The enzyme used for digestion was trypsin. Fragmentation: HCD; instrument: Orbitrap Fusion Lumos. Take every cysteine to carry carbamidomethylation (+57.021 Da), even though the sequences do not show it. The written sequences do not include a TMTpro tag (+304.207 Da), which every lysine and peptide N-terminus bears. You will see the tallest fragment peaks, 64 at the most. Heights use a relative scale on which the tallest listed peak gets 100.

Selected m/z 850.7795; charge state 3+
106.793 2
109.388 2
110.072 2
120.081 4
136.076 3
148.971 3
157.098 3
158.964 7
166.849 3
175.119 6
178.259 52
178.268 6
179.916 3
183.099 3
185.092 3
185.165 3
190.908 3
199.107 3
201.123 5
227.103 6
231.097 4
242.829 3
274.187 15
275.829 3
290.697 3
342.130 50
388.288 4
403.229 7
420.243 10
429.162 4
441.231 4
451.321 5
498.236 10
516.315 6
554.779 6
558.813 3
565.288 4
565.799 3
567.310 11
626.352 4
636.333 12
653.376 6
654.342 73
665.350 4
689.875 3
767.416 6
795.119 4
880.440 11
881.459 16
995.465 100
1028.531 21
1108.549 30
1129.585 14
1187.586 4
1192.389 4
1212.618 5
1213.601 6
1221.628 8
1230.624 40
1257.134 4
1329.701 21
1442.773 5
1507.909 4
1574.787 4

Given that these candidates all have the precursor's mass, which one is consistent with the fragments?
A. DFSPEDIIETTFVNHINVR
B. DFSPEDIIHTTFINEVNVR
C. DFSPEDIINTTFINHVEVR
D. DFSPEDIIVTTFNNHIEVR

Candidate D: DFSPEDIIVTTFNNHIEVR. In terms of matched b and y ions, the counts are 12 for A, 12 for B, 13 for C and 22 for D.

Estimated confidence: very high
Assigned peaks: 995.465: b6; 654.342: b3; 342.130: internal PED; 1230.624: y10; 1108.549: b7; 1329.701: y11; 1028.531: y8; 881.459: y7; 274.187: y2; 1129.585: y9; 636.333: b3-H2O; 880.440: b5; 567.310: b2; 420.243: b1; 1221.628: b8; 403.229: y3; 227.103: internal PE; 175.119: y1; 653.376: y5; 767.416: y6; 1213.601: y10-NH3; 516.315: y4; 1442.773: y12; 1212.618: y10-H2O; 201.123: internal VT; 441.231: y7²⁺; 626.352: a3; 429.162: internal SPED; 565.288: y9²⁺; 120.081: immonium F; 665.350: y11²⁺; 185.092: internal SP; 199.107: internal PE-CO; 157.098: internal SP-CO; 110.072: immonium H